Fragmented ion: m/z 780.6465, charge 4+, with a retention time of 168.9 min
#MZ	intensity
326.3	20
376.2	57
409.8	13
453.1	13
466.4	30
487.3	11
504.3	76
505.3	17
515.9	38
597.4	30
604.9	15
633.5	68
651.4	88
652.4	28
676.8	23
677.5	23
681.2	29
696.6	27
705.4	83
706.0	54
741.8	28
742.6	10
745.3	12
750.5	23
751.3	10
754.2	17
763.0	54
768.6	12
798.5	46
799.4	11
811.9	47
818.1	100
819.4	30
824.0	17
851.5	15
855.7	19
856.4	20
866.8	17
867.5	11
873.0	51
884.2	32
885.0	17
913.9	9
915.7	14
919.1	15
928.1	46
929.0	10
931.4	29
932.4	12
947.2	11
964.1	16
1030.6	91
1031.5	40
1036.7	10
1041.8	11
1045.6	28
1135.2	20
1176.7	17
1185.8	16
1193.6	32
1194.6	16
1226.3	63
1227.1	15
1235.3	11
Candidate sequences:
#1 (tmt)-ANQQFLVYC(cam)EIDGSGNGWTVFQK(tmt) | high
Mods: a TMT 6/10/11-plex tag on the N-terminus, carbamidomethylation on C9 and a TMT 6/10/11-plex tag on K23 | Molecular formula: C135[13C]8H213N33[15N]2O41S | Cleavages seen: 16 of 22 | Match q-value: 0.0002 | Source protein: Fibrinogen gamma chain (FGG, P02679) | Position in protein: 200-222
Labelled peaks: y1 (376.2) | y2 (504.3) | y3 (651.4) | y3++ (326.3) | y4 (750.5) | y5 (851.5) | y8++ (604.9) | y9++ (633.5) | y10++ (676.8) | y11++ (705.4) | y12++ (763.0) | y13++ (819.4) | y14++ (884.2) | y15++ (964.1) | y16++ (1045.6) | b6 (931.4) | b7 (1030.6) | b8 (1193.6) | b11++ (798.5) | b14++ (928.1) | b17++ (1041.8) | b18++ (1135.2) | b19++ (1185.8) | b20++ (1235.3) | y2-NH3 (487.3) | b14-H2O++ (919.1) | b20-H2O++ (1226.3) | y2 iso1 (505.3) | y3 iso1 (652.4) | y4 iso1 (751.3) | b6 iso1 (932.4) | b7 iso1 (1031.5) | b8 iso1 (1194.6)

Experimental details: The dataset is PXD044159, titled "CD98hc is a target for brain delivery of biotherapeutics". This sample is of Homo sapiens origin. The peptides result from digestion with trypsin. For these measurements the instrument was Orbitrap Fusion and fragmentation was done by CID. Fragment tolerance: 0.5 m/z.